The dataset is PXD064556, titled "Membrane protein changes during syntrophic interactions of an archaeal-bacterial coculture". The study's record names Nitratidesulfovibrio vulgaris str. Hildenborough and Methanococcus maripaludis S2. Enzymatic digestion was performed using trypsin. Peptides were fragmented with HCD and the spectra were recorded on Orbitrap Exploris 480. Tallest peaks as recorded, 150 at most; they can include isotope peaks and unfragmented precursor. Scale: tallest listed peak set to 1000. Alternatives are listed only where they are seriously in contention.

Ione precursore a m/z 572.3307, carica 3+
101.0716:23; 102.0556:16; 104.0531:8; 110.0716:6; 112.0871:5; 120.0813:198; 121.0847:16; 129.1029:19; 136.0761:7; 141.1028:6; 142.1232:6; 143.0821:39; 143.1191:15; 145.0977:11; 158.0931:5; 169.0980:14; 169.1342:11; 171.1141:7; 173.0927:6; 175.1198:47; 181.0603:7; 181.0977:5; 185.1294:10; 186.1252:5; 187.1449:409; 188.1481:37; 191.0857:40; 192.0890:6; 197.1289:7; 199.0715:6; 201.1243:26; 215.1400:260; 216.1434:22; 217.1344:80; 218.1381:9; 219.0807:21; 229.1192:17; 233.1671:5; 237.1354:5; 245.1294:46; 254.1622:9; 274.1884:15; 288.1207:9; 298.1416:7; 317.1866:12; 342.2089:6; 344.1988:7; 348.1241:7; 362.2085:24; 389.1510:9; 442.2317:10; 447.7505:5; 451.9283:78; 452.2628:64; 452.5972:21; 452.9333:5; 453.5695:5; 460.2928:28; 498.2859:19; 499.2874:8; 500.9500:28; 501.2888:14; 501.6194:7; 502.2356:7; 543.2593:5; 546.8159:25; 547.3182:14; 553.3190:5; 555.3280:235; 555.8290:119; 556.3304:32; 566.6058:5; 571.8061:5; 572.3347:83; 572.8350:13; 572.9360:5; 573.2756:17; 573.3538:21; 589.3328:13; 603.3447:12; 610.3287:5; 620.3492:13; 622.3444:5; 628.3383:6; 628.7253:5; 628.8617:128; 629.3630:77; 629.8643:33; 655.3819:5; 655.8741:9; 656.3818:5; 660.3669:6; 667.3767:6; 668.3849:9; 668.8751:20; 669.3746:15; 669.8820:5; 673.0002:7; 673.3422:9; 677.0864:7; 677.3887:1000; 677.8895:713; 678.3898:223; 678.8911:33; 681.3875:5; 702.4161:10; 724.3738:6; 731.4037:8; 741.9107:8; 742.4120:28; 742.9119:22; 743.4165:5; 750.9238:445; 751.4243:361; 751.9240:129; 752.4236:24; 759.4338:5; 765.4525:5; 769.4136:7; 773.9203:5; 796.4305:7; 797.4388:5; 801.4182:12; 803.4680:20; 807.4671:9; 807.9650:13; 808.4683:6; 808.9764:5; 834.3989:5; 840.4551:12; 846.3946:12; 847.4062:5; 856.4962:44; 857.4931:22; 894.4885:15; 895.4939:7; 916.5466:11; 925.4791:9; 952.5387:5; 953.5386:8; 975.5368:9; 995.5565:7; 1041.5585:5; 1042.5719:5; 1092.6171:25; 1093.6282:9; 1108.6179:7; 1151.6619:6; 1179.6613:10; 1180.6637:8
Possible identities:
- TLFPFPRPAVETLAR, confident, 99%
Modifications: none | Monoisotopic mass: 1713.9566 Da | Precursor error: +7.9 ppm | Matched intensity: 86% | Backbone bonds with an ion: 10 of 14 | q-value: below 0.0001 | Source protein: Pyruvate ferredoxin oxidoreductase, alpha subunit, putative (DVU_1945, Q72AP7) | Organism: Nitratidesulfovibrio vulgaris | Precursor neutral mass: 1713.970 Da
Interpreted peaks: [(175.1198, "y1"), (460.2928, "y4"), (589.3328, "y5"), (759.4338, "y7"), (856.4962, "y8"), (555.3280, "y10²⁺"), (628.8617, "y11²⁺"), (677.3887, "y12²⁺"), (451.9283, "y12³⁺"), (750.9238, "y13²⁺"), (500.9500, "y13³⁺"), (807.4671, "y14²⁺"), (215.1400, "b2"), (362.2085, "b3"), (158.0931, "y1-NH3"), (742.4120, "y7-NH3"), (498.2859, "y9-NH3²⁺"), (1092.6171, "y10-NH3"), (546.8159, "y10-NH3²⁺"), (620.3492, "y11-NH3²⁺"), (668.3849, "y12-H2O²⁺"), (668.8751, "y12-NH3²⁺"), (741.9107, "y13-H2O²⁺"), (197.1289, "b2-H2O"), (344.1988, "b3-H2O"), (187.1449, "a2"), (141.1028, "int(PA-CO)"), (143.1191, "int(AV-CO)"), (169.0980, "int(PA)"), (171.1141, "int(AV)"), (185.1294, "int(LA)"), (217.1344, "int(FP-CO)"), (245.1294, "int(FP)"), (254.1622, "int(PR)"), (102.0556, "E immonium"), (112.0871, "R-NH3 immonium"), (120.0813, "F immonium"), (121.0847, "F immonium 13C"), (188.1481, "a2 13C"), (216.1434, "b2 13C"), (218.1381, "int(FP-CO) 13C"), (452.2628, "y12³⁺ 13C"), (452.5972, "y12³⁺ 13C2"), (452.9333, "y12³⁺ 13C3"), (501.2888, "y13³⁺ 13C"), (501.6194, "y13³⁺ 13C2"), (547.3182, "y10-NH3²⁺ 13C"), (555.8290, "y10²⁺ 13C"), (556.3304, "y10²⁺ 13C2"), (629.3630, "y11²⁺ 13C"), (629.8643, "y11²⁺ 13C2"), (669.3746, "y12-NH3²⁺ 13C"), (669.8820, "y12-NH3²⁺ 13C2"), (677.8895, "y12²⁺ 13C"), (678.3898, "y12²⁺ 13C2"), (678.8911, "y12²⁺ 13C3"), (743.4165, "y7-NH3 13C"), (751.4243, "y13²⁺ 13C"), (751.9240, "y13²⁺ 13C2"), (752.4236, "y13²⁺ 13C3"), (807.9650, "y14²⁺ 13C"), (808.4683, "y14²⁺ 13C2"), (808.9764, "y14²⁺ 13C3"), (857.4931, "y8 13C"), (1093.6282, "y10-NH3 13C")]
Further peaks fit a co-eluting peptide: DILTVDTLVR, 2+, precursor 572.84. Ions: b2 229.1192, y2 274.1884, y5 603.3447, y6 702.4161, y7 803.4680, y8 916.5466